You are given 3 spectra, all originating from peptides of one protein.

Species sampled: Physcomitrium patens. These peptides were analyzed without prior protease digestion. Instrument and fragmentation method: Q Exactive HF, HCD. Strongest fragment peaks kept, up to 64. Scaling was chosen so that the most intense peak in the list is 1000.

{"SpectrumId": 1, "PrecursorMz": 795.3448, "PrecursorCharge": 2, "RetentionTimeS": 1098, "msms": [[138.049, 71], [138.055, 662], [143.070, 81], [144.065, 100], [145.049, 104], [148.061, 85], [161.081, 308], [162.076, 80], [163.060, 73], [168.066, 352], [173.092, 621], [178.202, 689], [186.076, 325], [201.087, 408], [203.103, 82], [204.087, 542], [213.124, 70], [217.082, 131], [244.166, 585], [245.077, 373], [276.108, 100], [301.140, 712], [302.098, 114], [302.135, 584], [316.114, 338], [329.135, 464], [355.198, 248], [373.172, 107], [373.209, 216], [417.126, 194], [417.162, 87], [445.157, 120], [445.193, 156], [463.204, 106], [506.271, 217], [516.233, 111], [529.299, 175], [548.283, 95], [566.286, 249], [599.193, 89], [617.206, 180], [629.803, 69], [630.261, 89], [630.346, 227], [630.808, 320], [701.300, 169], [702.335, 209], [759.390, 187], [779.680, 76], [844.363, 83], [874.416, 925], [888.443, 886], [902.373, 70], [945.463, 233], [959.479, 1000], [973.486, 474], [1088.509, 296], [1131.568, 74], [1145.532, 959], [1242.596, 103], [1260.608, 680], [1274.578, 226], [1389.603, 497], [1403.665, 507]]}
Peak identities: 173.092 (a2); 201.087 (b2); 244.166 (y2); 302.098 (int. DEG); 316.114 (b3); 355.198 (y3-H2O); 373.209 (y3); 417.126 (int. DEGD); 417.162 (a4); 445.157 (b4); 445.193 (int. VDET); 529.299 (y5); 599.193 (b6-H2O); 617.206 (b6); 630.346 (y6); 759.390 (y7); 874.416 (y8); 973.486 (y9); 1088.509 (y10); 1145.532 (y11); 1274.578 (y12); 1389.603 (y13)
Candidate sequences: {"AEDEGDVDETGVEPK": "99%"}

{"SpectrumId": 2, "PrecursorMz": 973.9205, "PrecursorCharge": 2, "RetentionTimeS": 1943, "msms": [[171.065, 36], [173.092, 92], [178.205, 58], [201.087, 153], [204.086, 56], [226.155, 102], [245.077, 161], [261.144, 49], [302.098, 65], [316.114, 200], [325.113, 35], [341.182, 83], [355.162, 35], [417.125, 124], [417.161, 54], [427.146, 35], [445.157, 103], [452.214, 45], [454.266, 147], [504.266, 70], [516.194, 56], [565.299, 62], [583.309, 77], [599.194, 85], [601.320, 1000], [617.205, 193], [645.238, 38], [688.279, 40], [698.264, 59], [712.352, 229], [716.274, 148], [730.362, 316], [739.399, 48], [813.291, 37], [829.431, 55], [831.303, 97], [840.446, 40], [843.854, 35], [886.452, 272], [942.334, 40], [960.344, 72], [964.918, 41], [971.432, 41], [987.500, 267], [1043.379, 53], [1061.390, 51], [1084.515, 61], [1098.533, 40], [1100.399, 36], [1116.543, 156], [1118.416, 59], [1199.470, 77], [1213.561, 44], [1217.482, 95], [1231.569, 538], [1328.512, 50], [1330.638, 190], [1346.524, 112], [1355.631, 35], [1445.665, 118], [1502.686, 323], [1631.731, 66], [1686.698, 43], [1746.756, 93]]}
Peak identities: 173.092 (a2); 201.087 (b2); 226.155 (int. PK); 245.077 (int. ED); 261.144 (y2); 302.098 (int. DEG); 316.114 (b3); 341.182 (int. PKD); 417.125 (int. DEGD); 417.161 (a4); 427.146 (b4-H2O); 445.157 (b4); 454.266 (int. VEPK); 504.266 (y4); 583.309 (y5-H2O); 599.194 (b6-H2O); 601.320 (y5); 617.205 (b6); 688.279 (a7); 698.264 (b7-H2O); 712.352 (y6-H2O); 716.274 (b7); 730.362 (y6); 813.291 (b8-H2O); 829.431 (y7); 831.303 (b8); 843.854 (b16++); 886.452 (y8); 942.334 (b9-H2O); 960.344 (b9); 964.918 (prec-H2O++); 987.500 (y9); 1043.379 (b10-H2O); 1061.390 (b10); 1098.533 (y10-H2O); 1100.399 (b11-H2O); 1116.543 (y10); 1118.416 (b11); 1199.470 (b12-H2O); 1213.561 (y11-H2O); 1217.482 (b12); 1231.569 (y11); 1328.512 (b13-H2O); 1330.638 (y12); 1346.524 (b13); 1445.665 (y13); 1502.686 (y14); 1631.731 (y15); 1686.698 (b16); 1746.756 (y16)
Candidate sequences: {"AEDEGDVDETGVEPKDIE": "99%"}

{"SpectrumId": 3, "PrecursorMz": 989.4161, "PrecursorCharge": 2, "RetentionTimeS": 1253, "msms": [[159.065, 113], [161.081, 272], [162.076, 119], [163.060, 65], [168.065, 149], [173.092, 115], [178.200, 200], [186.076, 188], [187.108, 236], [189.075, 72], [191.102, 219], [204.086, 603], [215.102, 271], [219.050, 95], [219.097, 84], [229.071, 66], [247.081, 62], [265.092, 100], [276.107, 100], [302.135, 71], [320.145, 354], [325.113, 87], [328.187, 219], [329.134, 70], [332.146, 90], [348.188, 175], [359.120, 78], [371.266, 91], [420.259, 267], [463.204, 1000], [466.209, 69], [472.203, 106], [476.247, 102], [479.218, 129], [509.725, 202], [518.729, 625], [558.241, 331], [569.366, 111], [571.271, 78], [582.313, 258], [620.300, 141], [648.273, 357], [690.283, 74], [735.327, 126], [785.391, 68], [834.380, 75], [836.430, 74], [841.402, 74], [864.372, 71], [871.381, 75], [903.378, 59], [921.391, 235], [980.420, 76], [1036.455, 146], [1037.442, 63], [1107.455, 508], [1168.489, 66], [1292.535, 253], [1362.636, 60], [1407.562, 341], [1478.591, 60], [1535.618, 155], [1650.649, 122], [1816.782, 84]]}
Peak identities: 187.108 (a2); 215.102 (b2); 328.187 (b3); 348.188 (y4); 359.120 (int. DGAD); 476.247 (y6); 571.271 (b6); 620.300 (y8); 735.327 (y9); 864.372 (y10); 871.381 (b9); 903.378 (y11-H2O); 921.391 (y11); 980.420 (prec-H2O++); 1107.455 (y13); 1292.535 (y15); 1407.562 (y16); 1478.591 (y17); 1535.618 (y18); 1650.649 (y19)
Candidate sequences: {"DVLDGADGQGEGEDGSGAGGKS": "99%"}

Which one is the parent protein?
NAC-A/B domain-containing protein (LOC112276148, A0A2K1IIA5).

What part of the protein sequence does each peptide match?
DVLDGADGQGEGEDGSGAGGKS (43-64), AEDEGDVDETGVEPK (160-174), AEDEGDVDETGVEPKDIE (160-177).

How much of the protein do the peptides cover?
40 of 210 amino acid residues (19%).